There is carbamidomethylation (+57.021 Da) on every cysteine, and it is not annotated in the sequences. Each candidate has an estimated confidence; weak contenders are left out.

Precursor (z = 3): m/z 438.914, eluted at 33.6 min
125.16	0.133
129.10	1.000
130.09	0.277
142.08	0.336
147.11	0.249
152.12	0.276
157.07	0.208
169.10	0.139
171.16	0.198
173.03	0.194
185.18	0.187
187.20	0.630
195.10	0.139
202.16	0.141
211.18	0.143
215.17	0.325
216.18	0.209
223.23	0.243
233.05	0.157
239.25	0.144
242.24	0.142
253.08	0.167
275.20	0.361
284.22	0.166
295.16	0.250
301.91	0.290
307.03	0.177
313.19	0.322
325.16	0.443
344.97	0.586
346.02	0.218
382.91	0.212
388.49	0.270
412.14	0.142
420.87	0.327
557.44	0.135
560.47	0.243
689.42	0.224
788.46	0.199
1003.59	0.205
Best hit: LTPSQVEGDIKK (prob. 0.99)
Mods: none; Theoretical neutral mass: 1313.7191 Da; Intensity explained: 40%; Cleavages seen: 7 of 11; Measured neutral mass: 1313.720 Da
Explained peaks:
  147.11 y1
  275.20 y2
  560.47 y5
  689.42 y6
  344.97 y6++
  788.46 y7
  1003.59 y9
  215.17 b2
  129.10 y1-H2O
  187.20 a2
  284.22 a3

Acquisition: Sample from Fusarium oxysporum f. sp. lycopersici 4287. The study looks for fungal effectors (Early Root Compatibility effectors) that Fusarium oxysporum secretes during early growth on host and non-host plant roots. Secreted proteins were profiled by LC-MS/MS from apoplastic fluid of infected tomato roots or from fungal culture filtrate. Only one run, likely a culture filtrate sample, is included here. Sample details: strain: 4287; extract: secreted proteins, 3 kDa cutoff concentrate, in-gel trypsin digest. Digest: trypsin. What were the spectra measured on? LTQ Orbitrap Elite. Fragments were measured at unit resolution, so match them within 0.5 m/z.